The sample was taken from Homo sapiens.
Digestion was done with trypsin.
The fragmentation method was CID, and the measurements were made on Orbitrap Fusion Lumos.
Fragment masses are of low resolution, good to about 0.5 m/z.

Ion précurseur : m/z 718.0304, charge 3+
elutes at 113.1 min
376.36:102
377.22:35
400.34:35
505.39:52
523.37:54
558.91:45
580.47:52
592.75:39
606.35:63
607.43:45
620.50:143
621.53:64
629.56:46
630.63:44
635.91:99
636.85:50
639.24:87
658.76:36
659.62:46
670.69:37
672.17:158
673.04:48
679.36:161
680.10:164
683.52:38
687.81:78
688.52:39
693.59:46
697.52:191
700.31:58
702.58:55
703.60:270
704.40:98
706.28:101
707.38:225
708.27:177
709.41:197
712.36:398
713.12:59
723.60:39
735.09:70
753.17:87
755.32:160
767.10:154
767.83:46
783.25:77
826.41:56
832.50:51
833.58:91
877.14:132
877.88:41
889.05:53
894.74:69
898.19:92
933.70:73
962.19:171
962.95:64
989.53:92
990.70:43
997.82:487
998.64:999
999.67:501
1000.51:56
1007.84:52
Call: (+229.16)-GISC(+57.02)MNTTLSESPFK(+229.16) + a sodium ion in place of a proton (+21.982 Da) (site open) (prob. 90%)
Protein's organism: Homo sapiens; Observed mass: 2151.069 Da
What each peak is: 376.36 = y(1), 523.37 = y(2), 620.50 = y(3), 707.38 = y(4), 580.47 = y(8)²⁺, 833.58 = y(12)²⁺, 877.14 = y(13)²⁺, 933.70 = y(14)²⁺, 400.34 = b(2), 767.10 = b(12)²⁺, 712.36 = precursor-H2O³⁺, 377.22 = y(1) iso1, 621.53 = y(3) iso1